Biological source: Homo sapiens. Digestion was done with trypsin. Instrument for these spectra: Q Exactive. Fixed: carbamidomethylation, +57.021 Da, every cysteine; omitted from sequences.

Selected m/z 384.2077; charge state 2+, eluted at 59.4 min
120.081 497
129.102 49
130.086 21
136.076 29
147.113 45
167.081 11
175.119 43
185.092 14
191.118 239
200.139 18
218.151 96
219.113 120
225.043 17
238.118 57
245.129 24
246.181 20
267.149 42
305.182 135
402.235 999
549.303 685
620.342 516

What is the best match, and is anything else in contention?
FAFPSAK
Certainty: 99%
Could also be: none

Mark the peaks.
120.081: F immonium, 129.102: y_1-H2O, 130.086: y_1-NH3, 147.113: y_1, 167.081: internal PS-H2O, 185.092: internal PS, 191.118: a_2, 200.139: y_2-H2O, 218.151: y_2, 219.113: b_2, 245.129: internal FP, 305.182: y_3, 402.235: y_4, 549.303: y_5, 620.342: y_6

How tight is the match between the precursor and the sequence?
Calculation gives m/z 384.2080, hence an error of -0.7 ppm.

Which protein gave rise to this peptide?
All-trans-retinol 13,14-reductase (RETSAT, Q6NUM9), residues 440 to 446.